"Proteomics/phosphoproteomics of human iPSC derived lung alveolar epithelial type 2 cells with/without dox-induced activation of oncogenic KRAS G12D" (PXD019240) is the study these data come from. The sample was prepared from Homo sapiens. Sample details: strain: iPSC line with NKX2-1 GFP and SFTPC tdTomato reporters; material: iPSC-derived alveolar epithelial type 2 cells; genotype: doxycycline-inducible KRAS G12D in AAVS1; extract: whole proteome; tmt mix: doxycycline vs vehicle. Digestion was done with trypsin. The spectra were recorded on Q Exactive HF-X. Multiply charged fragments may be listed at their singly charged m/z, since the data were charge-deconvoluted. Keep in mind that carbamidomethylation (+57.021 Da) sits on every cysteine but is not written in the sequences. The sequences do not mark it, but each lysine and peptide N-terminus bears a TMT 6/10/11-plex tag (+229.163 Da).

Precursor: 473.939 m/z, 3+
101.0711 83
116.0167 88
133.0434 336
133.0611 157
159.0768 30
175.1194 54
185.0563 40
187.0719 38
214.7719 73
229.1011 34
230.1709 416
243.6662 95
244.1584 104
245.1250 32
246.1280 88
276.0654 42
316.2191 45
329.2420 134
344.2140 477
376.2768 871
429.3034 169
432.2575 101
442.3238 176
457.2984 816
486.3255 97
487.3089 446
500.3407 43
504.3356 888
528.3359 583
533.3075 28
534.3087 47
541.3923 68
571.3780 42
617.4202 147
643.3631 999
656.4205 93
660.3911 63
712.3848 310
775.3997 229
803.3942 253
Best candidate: NLADCLQK
Match probability: 0.99
PTMs: only the fixed ones
Monoisotopic mass: 1418.7957 Da
Explained intensity: 81%
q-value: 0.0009
Source protein: Large ribosomal subunit protein mL62 (MRPL58, Q14197)
Location: 146-153
Fragment ions:
| m/z | ion |
|---|---|
| 643.36 | b4 |
| 504.34 | y2 |
| 376.28 | y1 |
| 457.30 | b2 |
| 528.34 | b3 |
| 344.21 | b1 |
| 487.31 | y2-NH3 |
| 230.17 | intact tag |
| 133.04 | immonium C(cam) |
| 803.39 | b5 |
| 775.40 | a5 |
| 429.30 | a2 |
| 617.42 | y3 |
| 244.16 | y2-NH3 2+ |
| 486.33 | y2-H2O |
| 101.07 | immonium Q |
| 316.22 | a1 |
| 500.34 | a3 |
| 276.07 | DC internal |
| 187.07 | AD internal |
| 159.08 | AD-CO internal |